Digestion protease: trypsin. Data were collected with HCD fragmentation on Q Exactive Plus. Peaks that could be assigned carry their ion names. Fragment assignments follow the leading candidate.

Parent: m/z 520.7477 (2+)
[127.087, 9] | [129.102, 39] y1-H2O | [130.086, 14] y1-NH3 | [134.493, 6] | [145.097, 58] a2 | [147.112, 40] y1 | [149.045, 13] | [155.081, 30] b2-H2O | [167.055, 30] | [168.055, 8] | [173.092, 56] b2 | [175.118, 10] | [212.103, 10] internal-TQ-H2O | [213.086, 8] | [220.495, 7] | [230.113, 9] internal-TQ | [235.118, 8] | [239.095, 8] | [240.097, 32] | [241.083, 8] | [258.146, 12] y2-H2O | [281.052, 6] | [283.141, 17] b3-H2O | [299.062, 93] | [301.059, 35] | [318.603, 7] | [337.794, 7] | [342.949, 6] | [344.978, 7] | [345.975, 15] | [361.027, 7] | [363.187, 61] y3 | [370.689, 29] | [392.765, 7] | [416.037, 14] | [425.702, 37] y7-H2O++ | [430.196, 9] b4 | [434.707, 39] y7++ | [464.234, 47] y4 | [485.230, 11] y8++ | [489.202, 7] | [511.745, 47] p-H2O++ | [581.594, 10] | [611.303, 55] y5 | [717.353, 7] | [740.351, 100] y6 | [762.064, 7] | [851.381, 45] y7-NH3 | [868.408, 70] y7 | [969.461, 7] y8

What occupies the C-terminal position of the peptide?
Residue: lysine (K).

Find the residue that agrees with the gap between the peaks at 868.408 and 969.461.
Observed 101.053, residue mass 101.048, matched to threonine (T).

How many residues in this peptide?
Number of residues: 9.

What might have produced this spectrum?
{"ATQEFTSEK": "99%"}